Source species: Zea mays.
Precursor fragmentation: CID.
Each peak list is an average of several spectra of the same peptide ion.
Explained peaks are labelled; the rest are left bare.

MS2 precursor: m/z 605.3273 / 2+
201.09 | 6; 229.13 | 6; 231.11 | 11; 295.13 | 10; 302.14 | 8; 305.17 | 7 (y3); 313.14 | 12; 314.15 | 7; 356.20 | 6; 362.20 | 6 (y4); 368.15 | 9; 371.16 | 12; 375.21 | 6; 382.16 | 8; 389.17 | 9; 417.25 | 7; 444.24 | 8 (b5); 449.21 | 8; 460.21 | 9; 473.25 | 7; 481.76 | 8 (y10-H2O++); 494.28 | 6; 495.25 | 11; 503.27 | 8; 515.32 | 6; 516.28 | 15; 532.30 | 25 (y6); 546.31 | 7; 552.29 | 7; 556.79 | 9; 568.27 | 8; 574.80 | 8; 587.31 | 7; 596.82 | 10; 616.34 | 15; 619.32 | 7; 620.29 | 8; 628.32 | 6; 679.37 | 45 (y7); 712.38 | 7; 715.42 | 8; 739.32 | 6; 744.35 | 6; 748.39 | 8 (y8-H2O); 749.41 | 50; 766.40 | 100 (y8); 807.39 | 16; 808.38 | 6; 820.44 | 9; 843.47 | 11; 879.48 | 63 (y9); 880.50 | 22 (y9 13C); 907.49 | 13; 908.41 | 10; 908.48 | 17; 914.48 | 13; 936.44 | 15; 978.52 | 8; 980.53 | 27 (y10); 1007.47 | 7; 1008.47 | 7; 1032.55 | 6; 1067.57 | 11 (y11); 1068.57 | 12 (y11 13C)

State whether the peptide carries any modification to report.
No modification to report.

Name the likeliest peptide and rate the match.
1) AASTLSFGIGGTK	very high, 99%